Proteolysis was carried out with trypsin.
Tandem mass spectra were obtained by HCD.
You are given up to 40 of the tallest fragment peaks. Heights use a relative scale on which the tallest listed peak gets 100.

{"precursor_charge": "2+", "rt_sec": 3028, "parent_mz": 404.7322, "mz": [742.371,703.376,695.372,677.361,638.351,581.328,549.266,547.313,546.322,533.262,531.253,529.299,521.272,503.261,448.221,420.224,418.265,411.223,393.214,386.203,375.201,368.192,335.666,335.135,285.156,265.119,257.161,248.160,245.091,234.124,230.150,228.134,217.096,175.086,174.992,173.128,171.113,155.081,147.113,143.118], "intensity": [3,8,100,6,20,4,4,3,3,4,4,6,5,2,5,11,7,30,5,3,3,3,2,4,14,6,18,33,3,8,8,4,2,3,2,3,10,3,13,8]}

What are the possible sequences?
IGGGIYTK [confident]

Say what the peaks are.
695.372 → y7
248.160 → y2
411.223 → y3
638.351 → y6
257.161 → a4
285.156 → b4
147.113 → y1
171.113 → b2
230.150 → y2-H2O
143.118 → a2
677.361 → y7-H2O
265.119 → int. YT
393.214 → y3-H2O
228.134 → b3
581.328 → y5

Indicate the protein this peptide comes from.
Putative K(+)-stimulated pyrophosphate-energized sodium pump (hppA, A0A150WLW6, Bdellovibrio bacteriovorus), residues 176 to 183.

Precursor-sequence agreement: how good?
The theoretical m/z is 404.7318, which gives an error of +1.0 ppm.